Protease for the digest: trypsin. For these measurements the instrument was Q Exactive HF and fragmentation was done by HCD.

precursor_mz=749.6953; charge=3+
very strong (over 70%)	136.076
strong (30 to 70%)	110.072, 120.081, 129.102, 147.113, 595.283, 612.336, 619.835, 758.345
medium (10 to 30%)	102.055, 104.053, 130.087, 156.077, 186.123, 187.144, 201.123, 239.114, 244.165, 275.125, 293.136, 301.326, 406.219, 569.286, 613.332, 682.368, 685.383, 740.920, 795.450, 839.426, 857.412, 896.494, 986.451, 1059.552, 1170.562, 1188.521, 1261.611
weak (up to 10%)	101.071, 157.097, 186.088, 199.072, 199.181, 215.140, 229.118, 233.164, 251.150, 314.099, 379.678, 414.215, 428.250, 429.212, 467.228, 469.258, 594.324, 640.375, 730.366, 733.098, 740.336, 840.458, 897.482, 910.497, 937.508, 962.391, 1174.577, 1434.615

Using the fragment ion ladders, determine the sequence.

A neutral mass of 2246.064 Da follows from the precursor at m/z 749.6953 with charge 3+.

y ladder, starting at 19.018 for water plus a proton, read from the C-terminus:
y1 156.077: +137.059 = H
y2 293.136: +137.059 = H
y3 406.219: +113.083 = L/I
y4 569.286: +163.067 = Y
y5 682.368: +113.082 = L/I
y6 795.450: +113.082 = L/I
y7 896.494: +101.044 = T
y8 1059.552: +163.058 = Y
y9 1174.577: +115.025 = D
y10 1261.611: +87.034 = S
What remains between the final y ion and the whole peptide (MH+)? 985.46 = an unassigned stretch

Series: b; read from: N-terminus; start: a proton (1.007):
b2 239.114: +238.107 = a gap that fits H + T (order open)
b4 467.228: +228.114 = a gap that fits D + L/I, or E + V (order open)
b5 595.283: +128.055 = Q
b6 758.345: +163.062 = Y
b7 857.412: +99.067 = V
b8 986.451: +129.039 = E
b10 1188.521: +202.070 = a gap that fits A + M, or C + V, or D + S (order open)

Reading, N- to C-terminus: <238.107><228.114>QYVESDYTLLYLHH (unresolved stretches are given as masses). L stands for leucine or isoleucine, which have the same mass.

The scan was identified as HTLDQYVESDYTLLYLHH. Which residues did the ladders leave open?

HT accounts for the 238.107 gap (calc. 238.107).
LD accounts for the 228.114 gap (calc. 228.111).
Total: 2246.064 Da calculated, 2246.064 Da from the precursor.

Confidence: 0.99
Interpreted peaks: imm. Q = 101.071, imm. E = 102.055, imm. H = 110.072, imm. Y = 136.076, y1+ = 156.077, internal-TL-CO = 187.144, internal-LD-CO = 201.123, internal-TL = 215.140, internal-LD = 229.118, b2+ = 239.114, internal-LH = 251.150, y2-H2O+ = 275.125, y2+ = 293.136, b6++ = 379.678, y3+ = 406.219, internal-YLH = 414.215, b7++ = 429.212, b4+ = 467.228, y4+ = 569.286, b5+ = 595.283, y5+ = 682.368, b6-H2O+ = 740.336, b6+ = 758.345, y6+ = 795.450, b7+ = 857.412, y7+ = 896.494, b8+ = 986.451, y8+ = 1059.552, y9+ = 1174.577, b10+ = 1188.521, y10+ = 1261.611, b12-H2O+ = 1434.615